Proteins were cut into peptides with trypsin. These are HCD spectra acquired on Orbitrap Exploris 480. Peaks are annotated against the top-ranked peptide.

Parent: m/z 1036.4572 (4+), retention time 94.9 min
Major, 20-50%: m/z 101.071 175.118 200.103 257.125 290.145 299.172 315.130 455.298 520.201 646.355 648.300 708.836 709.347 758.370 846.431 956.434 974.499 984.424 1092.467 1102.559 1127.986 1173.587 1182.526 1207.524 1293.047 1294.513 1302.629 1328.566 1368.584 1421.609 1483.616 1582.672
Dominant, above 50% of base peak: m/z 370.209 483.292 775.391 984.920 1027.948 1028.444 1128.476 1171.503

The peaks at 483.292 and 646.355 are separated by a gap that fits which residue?
The two peaks differ by 163.063; this matches tyrosine (Y), residue mass 163.063.

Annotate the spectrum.
175.118	y1
290.145	y2
520.201	y4
648.300	y5
1182.526	y9
1368.584	y11
1483.616	y12
1582.672	y13
984.424	y17 2+
1027.948	y18 2+
1092.467	y19 2+
1127.986	y20 2+
1171.503	y21 2+
1293.047	y24 2+
1328.566	y25 2+
299.172	b3
370.209	b4
483.292	b5
646.355	b6
775.391	b7
846.431	b8
974.499	b9
1102.559	b10
1173.587	b11
1302.629	b12
758.370	b7-NH3
455.298	a5
200.103	int. QA
257.125	int. QQ
315.130	int. AEGG
101.071	immonium Q
984.920	y17 2+ isotope
1028.444	y18 2+ isotope

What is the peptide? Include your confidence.
LGQAIYEAQQAEGGAAGDASAESGDNVVDADYEEIKDDDR
ID confidence: 0.99
Competing matches: none found

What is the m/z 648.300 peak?
m/z 648.300 corresponds to y5, i.e. the last 5 residues (KDDDR), charge 1+.

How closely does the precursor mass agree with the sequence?
Calculated m/z 1036.4600 implies an error of -2.7 ppm.

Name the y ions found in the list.
y1, y2, y4, y5, y9, y11, y12, y13, y17, y18, y19, y20, y21, y24 and y25.